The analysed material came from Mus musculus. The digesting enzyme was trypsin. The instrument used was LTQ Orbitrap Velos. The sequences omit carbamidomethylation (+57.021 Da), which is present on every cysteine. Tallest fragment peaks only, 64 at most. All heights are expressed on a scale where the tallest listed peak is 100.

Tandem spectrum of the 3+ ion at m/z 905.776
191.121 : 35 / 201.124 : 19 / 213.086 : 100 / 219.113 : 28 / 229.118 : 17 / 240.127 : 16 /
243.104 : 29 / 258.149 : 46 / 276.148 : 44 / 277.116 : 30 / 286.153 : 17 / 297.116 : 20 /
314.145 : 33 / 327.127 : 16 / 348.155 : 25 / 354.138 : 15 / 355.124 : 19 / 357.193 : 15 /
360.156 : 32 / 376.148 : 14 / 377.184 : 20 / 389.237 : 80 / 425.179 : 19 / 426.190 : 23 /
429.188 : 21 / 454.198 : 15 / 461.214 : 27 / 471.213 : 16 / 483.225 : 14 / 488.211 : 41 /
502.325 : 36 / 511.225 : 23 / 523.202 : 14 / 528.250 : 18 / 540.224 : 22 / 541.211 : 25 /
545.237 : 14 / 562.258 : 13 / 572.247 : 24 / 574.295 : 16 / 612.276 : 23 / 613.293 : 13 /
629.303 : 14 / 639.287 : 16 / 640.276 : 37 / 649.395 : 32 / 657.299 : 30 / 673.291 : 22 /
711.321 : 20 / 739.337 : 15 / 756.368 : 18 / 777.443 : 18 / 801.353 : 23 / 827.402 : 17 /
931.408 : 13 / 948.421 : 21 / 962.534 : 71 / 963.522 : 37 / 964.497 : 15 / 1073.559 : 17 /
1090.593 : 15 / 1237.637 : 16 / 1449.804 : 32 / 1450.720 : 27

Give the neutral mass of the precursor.
Computed: 2714.306 Da. Method: (m/z − 1.00728) × 3.

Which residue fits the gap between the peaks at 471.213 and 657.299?
Here the gap is 186.086, a match for tryptophan (W) with its residue mass of 186.079.

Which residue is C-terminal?
K, that is, lysine.

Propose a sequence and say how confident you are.
VENGAWVAFEYPDFQGQQFILEK (confidence 0.99)

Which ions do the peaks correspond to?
[(389.237, "y3"), (962.534, "y8"), (258.149, "y2-H2O"), (488.211, "internal PDFQ"), (640.276, "b6-NH3"), (502.325, "y4"), (314.145, "internal QGQ"), (360.156, "internal PDF"), (649.395, "y5"), (657.299, "b6"), (461.214, "internal FQGQ"), (348.155, "internal AFE"), (673.291, "internal PDFQGQ"), (429.188, "internal NGAW"), (201.124, "a2"), (777.443, "y6"), (756.368, "b7"), (229.118, "b2"), (1073.559, "y9-NH3"), (827.402, "b8"), (639.287, "b6-H2O"), (471.213, "b5"), (1237.637, "y10"), (1090.593, "y9"), (454.198, "b5-NH3"), (739.337, "b7-NH3"), (357.193, "internal AWV"), (545.237, "internal PDFQG"), (629.303, "a6"), (376.148, "internal YPD")]

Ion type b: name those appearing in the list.
b2, b5, b6, b7 and b8.

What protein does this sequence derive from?
Beta-crystallin A2 (Cryba2, Q9JJV1), residues 50 to 72.